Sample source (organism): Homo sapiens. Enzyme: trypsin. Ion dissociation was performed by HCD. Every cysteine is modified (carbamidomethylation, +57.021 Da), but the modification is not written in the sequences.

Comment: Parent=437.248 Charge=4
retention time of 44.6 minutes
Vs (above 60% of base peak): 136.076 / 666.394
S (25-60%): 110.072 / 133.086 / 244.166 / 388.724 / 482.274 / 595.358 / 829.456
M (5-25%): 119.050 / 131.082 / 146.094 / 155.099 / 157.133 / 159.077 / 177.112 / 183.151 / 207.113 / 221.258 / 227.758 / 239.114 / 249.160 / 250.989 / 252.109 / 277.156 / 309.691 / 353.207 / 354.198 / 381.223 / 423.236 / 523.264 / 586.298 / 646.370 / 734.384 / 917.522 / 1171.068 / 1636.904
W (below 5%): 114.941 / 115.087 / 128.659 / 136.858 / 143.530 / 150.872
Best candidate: ASAIHNPIIYAITHPK - 90%
Interpreted peaks: 136.076 [Y immonium]; 666.394 [y6]; 244.166 [y2]; 829.456 [y7]; 482.274 [y4]; 110.072 [H immonium]; 595.358 [y5]; 239.114 [int. TH]; 423.236 [int. AITH]; 159.077 [b2]; 131.082 [a2]; 917.522 [b9]; 252.109 [int. HN]; 381.223 [y3]; 277.156 [y7(3+)]